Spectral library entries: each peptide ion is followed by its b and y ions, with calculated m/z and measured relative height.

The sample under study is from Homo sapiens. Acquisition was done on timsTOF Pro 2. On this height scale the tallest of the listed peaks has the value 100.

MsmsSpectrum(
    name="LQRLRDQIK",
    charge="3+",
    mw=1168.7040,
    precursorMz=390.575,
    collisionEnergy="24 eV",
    ions=[(391.735, 100, "b6++"), (455.764, 72, "b7++"), (528.817, 66, "y8++"), (464.788, 64, "y7++"), (388.255, 63, "y3"), (503.282, 59, "y4"), (260.197, 53, "y2"), (334.222, 50, "b5++"), (512.307, 50, "b8++"), (242.150, 49, "b2"), (659.383, 48, "y5"), (398.251, 42, "b3"), (782.463, 42, "b6"), (667.436, 25, "b5")]
)

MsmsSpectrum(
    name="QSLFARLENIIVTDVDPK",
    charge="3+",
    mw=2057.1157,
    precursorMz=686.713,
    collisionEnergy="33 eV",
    ions=[(473.261, 100, "b8++"), (387.206, 96, "y7++"), (965.536, 81, "y17++"), (458.261, 79, "y4"), (922.020, 73, "y16++"), (865.478, 72, "y15++"), (791.944, 72, "y14++"), (674.336, 70, "y6"), (886.488, 59, "y8"), (1059.558, 54, "b9"), (1172.642, 42, "b10"), (773.404, 23, "y7")]
)

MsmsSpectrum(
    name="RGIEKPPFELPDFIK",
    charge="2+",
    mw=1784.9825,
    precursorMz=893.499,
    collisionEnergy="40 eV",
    ions=[(619.345, 100, "y5"), (925.525, 73, "b8"), (584.352, 70, "b5"), (732.429, 53, "y6"), (407.265, 51, "y3"), (456.257, 49, "b4"), (1167.652, 15, "b10")]
)

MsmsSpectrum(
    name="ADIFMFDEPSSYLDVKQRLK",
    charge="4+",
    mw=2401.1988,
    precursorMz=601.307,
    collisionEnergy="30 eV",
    ions=[(717.409, 100, "y12++"), (912.978, 50, "y15++"), (668.883, 42, "y11++"), (336.729, 33, "y5++"), (578.264, 32, "b5"), (443.777, 29, "y7++"), (625.367, 28, "y10++"), (500.319, 26, "y8++"), (781.930, 26, "y13++"), (447.224, 26, "b4"), (672.452, 24, "y5"), (581.851, 21, "y9++"), (1162.694, 19, "y9"), (386.264, 19, "y6++"), (544.357, 19, "y4"), (839.444, 17, "y14++"), (300.155, 17, "b3"), (886.547, 16, "y7"), (1336.758, 16, "y11"), (978.498, 15, "y16++"), (840.360, 12, "b7"), (999.631, 11, "y8"), (969.402, 9, "b8"), (771.520, 7, "y6"), (725.333, 5, "b6")]
)

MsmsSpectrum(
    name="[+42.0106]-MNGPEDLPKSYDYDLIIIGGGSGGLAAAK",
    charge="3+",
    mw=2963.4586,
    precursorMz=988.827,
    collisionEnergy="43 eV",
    ions=[(345.123, 100, "b3"), (890.890, 99, "b15++"), (845.448, 95, "y11"), (947.432, 82, "b16++"), (1003.974, 68, "b17++"), (788.426, 62, "y10"), (731.405, 62, "y9"), (834.348, 61, "b14++"), (1146.049, 47, "b21++"), (1274.572, 47, "b11"), (674.383, 46, "y8"), (788.441, 45, "y17++"), (1111.509, 42, "b10"), (799.329, 40, "b7"), (958.532, 40, "y12"), (695.303, 38, "b12++"), (686.245, 35, "b6"), (1071.616, 32, "y13"), (1184.700, 28, "y14"), (360.224, 20, "y4"), (1667.689, 8, "b14")]
)

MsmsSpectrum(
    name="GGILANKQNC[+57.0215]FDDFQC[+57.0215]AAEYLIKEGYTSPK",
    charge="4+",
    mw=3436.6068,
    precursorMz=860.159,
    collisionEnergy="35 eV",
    ions=[(749.893, 100, "y13++"), (528.766, 91, "b10++"), (412.255, 82, "b5"), (865.427, 77, "y15++"), (448.751, 70, "b9++"), (602.301, 68, "b11++"), (909.468, 68, "y8"), (1060.504, 60, "y18++"), (659.814, 60, "b12++"), (929.456, 54, "y16++"), (1191.552, 54, "y20++"), (1118.017, 52, "y19++"), (790.862, 50, "b14++"), (331.198, 49, "y3"), (717.328, 43, "b13++"), (1056.526, 39, "b10"), (654.393, 39, "b7"), (785.412, 38, "y14++"), (1002.990, 34, "y17++"), (1070.465, 34, "b19++")]
)

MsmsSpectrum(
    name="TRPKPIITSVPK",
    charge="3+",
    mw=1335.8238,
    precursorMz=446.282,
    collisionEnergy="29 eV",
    ions=[(483.304, 100, "b4"), (454.290, 79, "b8++"), (290.682, 66, "b5++"), (347.224, 64, "b6++"), (994.604, 56, "b9"), (244.166, 46, "y2"), (430.266, 45, "y4"), (547.340, 42, "b10++"), (531.314, 41, "y5"), (644.398, 34, "y6"), (580.357, 29, "b5"), (693.441, 26, "b6"), (343.234, 21, "y3"), (1093.673, 16, "b10")]
)

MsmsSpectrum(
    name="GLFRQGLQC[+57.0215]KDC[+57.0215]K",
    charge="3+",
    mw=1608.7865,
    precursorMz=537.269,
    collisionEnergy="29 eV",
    ions=[(652.332, 100, "b11++"), (594.819, 92, "b10++"), (355.652, 88, "y5++"), (476.223, 81, "y7++"), (732.348, 81, "b12++"), (568.763, 74, "y9++"), (720.348, 74, "y11++"), (646.814, 73, "y10++"), (550.265, 61, "y4"), (474.282, 60, "b4"), (772.446, 57, "b7"), (307.143, 54, "y2"), (659.362, 43, "b6"), (900.505, 37, "b8"), (838.355, 31, "y6"), (419.681, 15, "y6++"), (710.296, 6, "y5")]
)

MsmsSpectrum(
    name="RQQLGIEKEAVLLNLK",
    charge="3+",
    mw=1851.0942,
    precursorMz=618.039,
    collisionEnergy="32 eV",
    ions=[(696.415, 100, "b6"), (413.233, 77, "b7++"), (699.476, 73, "y6"), (348.711, 71, "b6++"), (541.801, 71, "b9++"), (583.331, 69, "b5"), (626.854, 56, "b11++"), (770.513, 56, "y7"), (825.458, 49, "b7"), (853.502, 49, "b15++"), (292.169, 44, "b5++"), (514.329, 41, "y9++"), (577.320, 35, "b10++"), (374.240, 34, "y3"), (600.408, 32, "y5"), (796.960, 32, "b14++"), (739.938, 31, "b13++"), (1027.651, 28, "y9"), (526.310, 27, "b4"), (899.556, 23, "y8"), (1082.595, 22, "b9"), (720.445, 20, "y13++"), (683.396, 19, "b12++"), (1156.694, 17, "y10"), (784.475, 15, "y14++"), (953.553, 14, "b8")]
)

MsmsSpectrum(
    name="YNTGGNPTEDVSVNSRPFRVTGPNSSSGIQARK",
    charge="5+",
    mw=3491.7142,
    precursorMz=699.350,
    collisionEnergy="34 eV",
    ions=[(502.310, 100, "y4"), (278.114, 99, "b2"), (336.711, 88, "y6++"), (467.259, 71, "y9++"), (759.447, 67, "y7"), (436.183, 62, "b4"), (374.251, 56, "y3"), (379.161, 55, "b3"), (805.348, 53, "b8"), (380.227, 52, "y7++"), (423.743, 48, "y8++"), (615.394, 48, "y5"), (493.204, 43, "b5"), (1148.485, 43, "b11"), (572.807, 42, "y11++"), (701.376, 41, "y14++"), (672.415, 30, "y6"), (1223.591, 19, "b23++"), (607.247, 16, "b6")]
)

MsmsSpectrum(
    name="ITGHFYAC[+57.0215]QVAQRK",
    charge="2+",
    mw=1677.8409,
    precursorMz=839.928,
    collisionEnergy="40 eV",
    ions=[(889.467, 100, "y7"), (502.310, 84, "y4"), (556.288, 65, "b5"), (1123.568, 48, "y9"), (409.219, 45, "b4"), (431.272, 41, "y3"), (719.351, 39, "b6"), (1270.636, 36, "y10")]
)

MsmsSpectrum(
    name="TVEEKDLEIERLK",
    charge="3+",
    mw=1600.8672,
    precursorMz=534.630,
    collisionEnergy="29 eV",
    ions=[(572.340, 100, "y9++"), (750.917, 75, "y12++"), (787.467, 68, "y6"), (815.415, 58, "b7"), (701.383, 58, "y11++"), (587.304, 50, "b5"), (944.457, 50, "b8"), (1015.578, 38, "y8"), (545.341, 36, "y4"), (658.425, 34, "y5"), (900.551, 27, "y7")]
)